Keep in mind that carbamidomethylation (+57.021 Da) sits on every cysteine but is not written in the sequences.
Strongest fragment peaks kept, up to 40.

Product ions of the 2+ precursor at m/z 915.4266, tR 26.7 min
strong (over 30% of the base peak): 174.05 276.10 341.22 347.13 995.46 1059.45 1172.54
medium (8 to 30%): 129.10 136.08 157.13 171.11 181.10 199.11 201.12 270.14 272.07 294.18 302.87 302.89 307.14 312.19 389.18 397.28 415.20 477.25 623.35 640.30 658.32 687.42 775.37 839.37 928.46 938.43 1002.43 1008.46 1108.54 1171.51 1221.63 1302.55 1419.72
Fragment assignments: y2+ +CK (307.14) | y4+ +GL (477.25) | y7+ +SM[+15.9949]Q (839.37) | y8+ +Y (1002.43) | y9+ +G (1059.45) | y10+ +I (1172.54) | b2+ +GW[+31.9898] (276.10) | b3+ +A (347.13) | b6+ +PTL (658.32) | y1-H2O+ (129.10) | y7-CH4SO+ (775.37) | y8-CH4SO+ (938.43) | y9-CH4SO+ (995.46) | y10-CH4SO+ (1108.54) | y11-CH4SO+ (1221.63) | y13-CH4SO+ (1419.72) | b6-H2O+ (640.30) | internal-APT (270.14) | internal-PTL-H2O (294.18) | internal-PTL (312.19) | imm(Y) (136.08)
Leading candidate: GW[+31.9898]APTLIGYSM[+15.9949]QGLCK
Chance of being right: 0.90
Competing matches: nothing close
Modifications: dioxidation on W2 and oxidation on M11; Elemental formula: C80H124N20O25S2; Calculated mass: 1828.8488 Da; Intensity explained: 64%; Bonds covered: 8 of 15; Taxon: Mus musculus; Measured neutral mass: 1828.839 Da; Residues whose order the peaks leave open: G1-W2, P4-L6, S10-Q12, G13-L14, C15-K16

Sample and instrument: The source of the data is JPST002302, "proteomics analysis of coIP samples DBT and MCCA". Sample from Mus musculus. Sample details: genotype: wild type; treatment: anti-DBT antibody pull-down. The digest was prepared with trypsin. Acquired on Q Exactive with HCD.